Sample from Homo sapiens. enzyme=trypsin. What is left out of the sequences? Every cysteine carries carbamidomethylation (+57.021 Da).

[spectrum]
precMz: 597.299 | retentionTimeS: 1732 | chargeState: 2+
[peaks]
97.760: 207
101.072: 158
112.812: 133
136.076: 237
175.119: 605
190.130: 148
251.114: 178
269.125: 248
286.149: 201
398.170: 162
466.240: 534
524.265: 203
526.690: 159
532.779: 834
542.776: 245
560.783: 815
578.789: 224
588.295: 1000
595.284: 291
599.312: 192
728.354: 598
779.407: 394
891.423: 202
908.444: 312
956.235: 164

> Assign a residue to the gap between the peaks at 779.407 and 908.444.
gap=129.037; residue=glutamate (E); residue mass=129.043

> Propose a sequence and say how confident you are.
EREALEYQR
Conf.: 0.99

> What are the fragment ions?
101.072: imm Q, 136.076: imm Y, 175.119: y1, 269.125: b2-NH3, 286.149: b2, 398.170: b3-NH3, 466.240: y3, 524.265: y8-NH3^2, 532.779: y8^2, 588.295: precursor-H2O^2, 595.284: y4, 599.312: b5, 728.354: b6, 779.407: y6, 891.423: b7, 908.444: y7